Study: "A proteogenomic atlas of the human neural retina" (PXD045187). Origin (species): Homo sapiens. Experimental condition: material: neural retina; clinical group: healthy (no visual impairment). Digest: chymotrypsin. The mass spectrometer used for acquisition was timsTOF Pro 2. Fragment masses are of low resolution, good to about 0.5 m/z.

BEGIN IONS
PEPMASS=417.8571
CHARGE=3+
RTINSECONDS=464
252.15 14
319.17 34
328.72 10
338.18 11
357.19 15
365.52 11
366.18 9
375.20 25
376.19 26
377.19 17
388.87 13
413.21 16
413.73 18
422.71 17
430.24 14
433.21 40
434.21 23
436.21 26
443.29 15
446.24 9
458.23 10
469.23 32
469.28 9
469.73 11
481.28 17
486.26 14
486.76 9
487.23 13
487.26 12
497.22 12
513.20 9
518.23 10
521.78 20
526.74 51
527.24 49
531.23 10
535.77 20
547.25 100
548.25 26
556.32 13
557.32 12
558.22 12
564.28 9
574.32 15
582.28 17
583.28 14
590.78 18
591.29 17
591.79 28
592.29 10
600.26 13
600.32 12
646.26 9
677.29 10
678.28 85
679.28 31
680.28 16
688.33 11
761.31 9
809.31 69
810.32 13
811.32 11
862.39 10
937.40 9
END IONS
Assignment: AKDKMMNGGHY (99%)
Formula: C52H82N16O16S2
Mass error: -3.3 ppm
Intensity explained: 47%
Bond coverage: 10 of 10
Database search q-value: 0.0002
Species: Homo sapiens
Order taken from the database: none
Annotation: {"319.17": "y2", "376.19": "y3", "433.21": "y4", "547.25": "y5", "678.28": "y6", "809.31": "y7", "937.40": "y8", "469.23": "y8^2", "526.74": "y9^2", "590.78": "y10^2", "443.29": "b4", "574.32": "b5", "535.77": "b10^2", "556.32": "b5-H2O", "548.25": "y5 13C", "679.28": "y6 13C", "810.32": "y7 13C"}